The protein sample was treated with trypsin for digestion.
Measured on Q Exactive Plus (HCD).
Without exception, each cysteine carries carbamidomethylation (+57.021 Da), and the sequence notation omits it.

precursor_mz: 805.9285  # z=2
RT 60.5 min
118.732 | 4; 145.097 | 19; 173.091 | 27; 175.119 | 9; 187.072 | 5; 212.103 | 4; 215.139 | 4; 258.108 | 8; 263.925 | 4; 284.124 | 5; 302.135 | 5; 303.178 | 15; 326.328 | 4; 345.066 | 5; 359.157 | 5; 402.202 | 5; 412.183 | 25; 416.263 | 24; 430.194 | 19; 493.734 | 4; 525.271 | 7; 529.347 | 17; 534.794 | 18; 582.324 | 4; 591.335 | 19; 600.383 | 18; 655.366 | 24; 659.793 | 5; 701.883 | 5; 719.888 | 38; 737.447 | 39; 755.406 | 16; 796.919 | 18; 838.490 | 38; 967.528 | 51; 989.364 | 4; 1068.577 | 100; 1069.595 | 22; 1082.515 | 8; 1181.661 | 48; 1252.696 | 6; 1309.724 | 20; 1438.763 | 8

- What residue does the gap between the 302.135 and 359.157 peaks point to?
  Peak-to-peak difference 57.022; matches glycine (G), residue mass 57.021.

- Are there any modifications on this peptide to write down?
  None to report.

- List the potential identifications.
  TAEGALTETHAILQR (secure)

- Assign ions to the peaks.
  175.119,y1 +R
303.178,y2 +Q
416.263,y3 +L
529.347,y4 +I
600.383,y5 +A
737.447,y6 +H
838.490,y7 +T
967.528,y8 +E
1068.577,y9 +T
534.794,y9^2
1181.661,y10 +L
591.335,y10^2
1252.696,y11 +A
1309.724,y12 +G
655.366,y12^2
1438.763,y13 +E
719.888,y13^2
755.406,y14^2 +A
173.091,b2 +TA
302.135,b3 +E
359.157,b4 +G
430.194,b5 +A
1082.515,b11
284.124,b3-H2O
412.183,b5-H2O
525.271,b6-H2O
145.097,a2
796.919,precursor-H2O^2
187.072,internal EG
215.139,internal LT
258.108,internal AEG

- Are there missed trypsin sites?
  No missed sites.

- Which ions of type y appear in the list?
  y1, y2, y3, y4, y5, y6, y7, y8, y9, y10, y11, y12, y13 and y14.